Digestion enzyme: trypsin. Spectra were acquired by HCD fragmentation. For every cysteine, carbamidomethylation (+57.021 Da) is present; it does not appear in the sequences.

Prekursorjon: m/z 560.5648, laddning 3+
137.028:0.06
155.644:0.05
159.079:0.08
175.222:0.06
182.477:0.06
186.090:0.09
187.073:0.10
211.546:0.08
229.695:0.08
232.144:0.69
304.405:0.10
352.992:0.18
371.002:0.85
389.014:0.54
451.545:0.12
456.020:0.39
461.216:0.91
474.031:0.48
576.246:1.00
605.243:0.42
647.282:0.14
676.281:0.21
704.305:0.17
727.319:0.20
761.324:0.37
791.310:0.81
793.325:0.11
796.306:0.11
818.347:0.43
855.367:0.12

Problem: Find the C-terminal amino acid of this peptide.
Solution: The residue is arginine (R).

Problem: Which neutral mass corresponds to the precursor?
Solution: The calculation (m/z − 1.00728) × 3 returns 1678.673 Da.

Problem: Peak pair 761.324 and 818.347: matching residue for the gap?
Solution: Difference 57.023, in line with glycine (G) (residue mass 57.021).

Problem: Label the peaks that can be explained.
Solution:
- 232.144: y(2) +GR
- 461.216: y(5) +GGD
- 576.246: y(6) +D
- 647.282: y(7) +A
- 704.305: y(8) +G
- 761.324: y(9) +G
- 818.347: y(10) +G
- 605.243: b(5)
- 676.281: b(6) +A
- 791.310: b(7) +D
- 855.367: b(9)-CH4SO
- 159.079: int(DA-CO)
- 186.090: int(AGG)
- 187.073: int(DA)

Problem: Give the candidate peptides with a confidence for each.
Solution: M(ox)RDADADAGGGADGGDGR
Assignment confidence: near certain, 99%
Other candidates: nothing close

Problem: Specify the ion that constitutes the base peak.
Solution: The peak at m/z 576.246 is assigned to y(6), which represents the last 6 residues (DGGDGR), charge 1+.

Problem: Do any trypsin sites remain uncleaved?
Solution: n = 1; after R2.